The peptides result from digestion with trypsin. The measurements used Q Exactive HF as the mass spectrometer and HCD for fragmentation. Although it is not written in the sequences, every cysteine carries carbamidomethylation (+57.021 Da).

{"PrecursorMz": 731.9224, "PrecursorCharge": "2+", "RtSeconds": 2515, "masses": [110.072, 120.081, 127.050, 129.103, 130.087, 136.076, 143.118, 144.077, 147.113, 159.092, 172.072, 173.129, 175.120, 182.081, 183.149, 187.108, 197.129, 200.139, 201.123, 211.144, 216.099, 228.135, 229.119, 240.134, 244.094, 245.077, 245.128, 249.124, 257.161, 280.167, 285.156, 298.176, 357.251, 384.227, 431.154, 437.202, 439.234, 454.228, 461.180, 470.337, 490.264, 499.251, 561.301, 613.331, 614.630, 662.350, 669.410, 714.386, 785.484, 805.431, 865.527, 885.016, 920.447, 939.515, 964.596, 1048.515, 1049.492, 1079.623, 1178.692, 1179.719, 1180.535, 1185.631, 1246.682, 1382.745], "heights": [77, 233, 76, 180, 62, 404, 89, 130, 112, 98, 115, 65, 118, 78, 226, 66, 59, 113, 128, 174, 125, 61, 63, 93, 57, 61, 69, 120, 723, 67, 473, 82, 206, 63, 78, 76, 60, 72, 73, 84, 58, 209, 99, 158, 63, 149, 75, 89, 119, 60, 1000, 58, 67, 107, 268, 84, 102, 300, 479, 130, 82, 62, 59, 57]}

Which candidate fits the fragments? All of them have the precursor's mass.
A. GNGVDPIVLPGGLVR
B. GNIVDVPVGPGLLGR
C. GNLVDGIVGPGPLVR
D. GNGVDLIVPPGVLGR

Answer: B
A count of matched b and y ions gives 2 for A, 10 for B, 8 for C and 2 for D.

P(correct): 99%
Fragment assignments:
- a2, 144.077
- b2, 172.072
- y1, 175.120
- int(VP), 197.129
- int(NI-CO), 200.139
- int(NI), 228.135
- a3, 257.161
- b3, 285.156
- b4, 384.227
- b5, 499.251
- y7, 669.410
- y9, 865.527
- y10, 964.596
- y11, 1079.623
- y12, 1178.692